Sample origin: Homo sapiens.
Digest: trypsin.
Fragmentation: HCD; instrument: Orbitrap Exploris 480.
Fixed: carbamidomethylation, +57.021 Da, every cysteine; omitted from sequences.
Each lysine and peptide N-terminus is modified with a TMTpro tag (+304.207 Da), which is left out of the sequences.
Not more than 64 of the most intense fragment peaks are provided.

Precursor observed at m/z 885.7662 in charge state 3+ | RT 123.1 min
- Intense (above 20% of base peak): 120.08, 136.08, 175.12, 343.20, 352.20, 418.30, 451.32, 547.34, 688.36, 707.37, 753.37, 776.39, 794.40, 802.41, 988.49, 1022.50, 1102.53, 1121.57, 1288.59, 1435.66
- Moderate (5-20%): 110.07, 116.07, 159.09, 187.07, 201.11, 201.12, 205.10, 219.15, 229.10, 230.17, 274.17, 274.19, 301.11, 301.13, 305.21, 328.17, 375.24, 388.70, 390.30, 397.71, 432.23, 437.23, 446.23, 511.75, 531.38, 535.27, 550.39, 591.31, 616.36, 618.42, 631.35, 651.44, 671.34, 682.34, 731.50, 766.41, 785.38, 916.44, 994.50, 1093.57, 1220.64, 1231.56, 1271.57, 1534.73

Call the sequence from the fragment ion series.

With m/z 885.7662 and charge 3+, the precursor has a neutral mass of 2654.277 Da.

The y ladder begins at 19.018 (water plus a proton) and is read from the C-terminus:
y1 175.12: +156.10 = R
y2 274.19: +99.07 = V
y3 375.24: +101.05 = T
y5 591.31: +216.07 = a gap that may be D + T, or E + S (this step gives no order)
y6 688.36: +97.05 = P
y7 802.41: +114.05 = N
y8 988.49: +186.08 = W
y9 1102.53: +114.04 = N
y10 1231.56: +129.03 = E
y11 1288.59: +57.03 = G
y12 1435.66: +147.07 = F
y13 1534.73: +99.07 = V
From the last y ion to the intact peptide (MH+): 1120.55 = unidentified residues

b series read N-terminus first; origin at a proton (1.007):
b1 418.30: +417.29 = L/I with the terminal +304.21
b2 547.34: +129.04 = E
b3 707.37: +160.03 = C(+57.02)
b4 794.40: +87.03 = S
b6 1022.50: +228.10 = a gap that may be D + L/I, or E + V, or M + P, or N + N (this step gives no order)
b7 1121.57: +99.07 = V
b8 1220.64: +99.07 = V

From these steps alone: LECS[228.10]VVFGENWNP[216.07]TVR. I and L are not distinguished.

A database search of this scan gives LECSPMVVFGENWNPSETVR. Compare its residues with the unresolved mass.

Gap 228.10 -> PM (228.093)
Gap 216.07 -> SE (216.075)
The whole peptide comes to 2654.279 Da, against 2654.277 measured.

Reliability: confident, 99%
Labelled peaks: 794.40 b4+ | 688.36 y6+ | 1022.50 b6+ | 776.39 b4-H2O+ | 120.08 imm. F | 802.41 y7+ | 1288.59 y11+ | 418.30 b1+ | 175.12 y1+ | 1121.57 b7+ | 1435.66 y12+ | 707.37 b3+ | 988.49 y8+ | 547.34 b2+ | 1102.53 y9+ | 229.10 int(PM) | 375.24 y3+ | 159.09 imm. W | 994.50 a6+ | 1220.64 b8+ | 305.21 whole tag | 1534.73 y13+ | 328.17 int(PMV) | 201.11 int(PM-CO) | 671.34 y6-NH3+ | 766.41 a4+ | 785.38 y7-NH3+ | 1093.57 a7+ | 205.10 int(FG) | 187.07 int(GE) | 1231.56 y10+ | 301.13 int(NW) | 1271.57 y11-NH3+ | 274.19 y2+ | 301.11 int(GEN) | 591.31 y5+ | 390.30 a1+ | 201.12 int(TV)